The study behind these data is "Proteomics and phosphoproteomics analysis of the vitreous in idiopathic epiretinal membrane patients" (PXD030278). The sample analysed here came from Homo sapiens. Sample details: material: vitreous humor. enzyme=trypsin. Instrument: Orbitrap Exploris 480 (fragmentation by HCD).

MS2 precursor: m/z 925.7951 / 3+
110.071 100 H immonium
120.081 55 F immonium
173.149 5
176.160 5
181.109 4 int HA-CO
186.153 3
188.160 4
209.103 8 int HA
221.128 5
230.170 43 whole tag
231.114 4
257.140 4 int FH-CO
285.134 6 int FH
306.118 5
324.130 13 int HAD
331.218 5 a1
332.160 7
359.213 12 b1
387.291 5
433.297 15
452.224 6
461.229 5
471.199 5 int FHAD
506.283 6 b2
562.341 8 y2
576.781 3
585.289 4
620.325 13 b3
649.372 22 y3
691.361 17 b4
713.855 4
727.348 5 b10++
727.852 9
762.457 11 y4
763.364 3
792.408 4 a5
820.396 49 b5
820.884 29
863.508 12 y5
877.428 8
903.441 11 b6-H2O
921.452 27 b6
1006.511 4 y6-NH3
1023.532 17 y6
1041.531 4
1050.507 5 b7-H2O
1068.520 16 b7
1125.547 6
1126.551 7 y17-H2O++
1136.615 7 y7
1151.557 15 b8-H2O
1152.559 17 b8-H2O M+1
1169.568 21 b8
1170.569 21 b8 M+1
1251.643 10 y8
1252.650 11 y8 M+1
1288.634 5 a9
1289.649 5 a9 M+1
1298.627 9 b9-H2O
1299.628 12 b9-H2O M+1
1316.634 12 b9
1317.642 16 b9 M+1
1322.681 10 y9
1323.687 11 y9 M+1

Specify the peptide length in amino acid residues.
It has 19 residues.

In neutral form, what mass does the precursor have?
With 1.00728 as the proton mass, (m/z − 1.00728) × 3 = 2774.363 Da.

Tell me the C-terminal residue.
Lysine, i.e. K.

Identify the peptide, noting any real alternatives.
[TMT6plex]-EFNAETFTFHADIC[Carbamidomethyl]TLSE[Carbamidomethyl]K[TMT6plex]
Posterior probability: 0.90

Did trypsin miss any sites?
None present.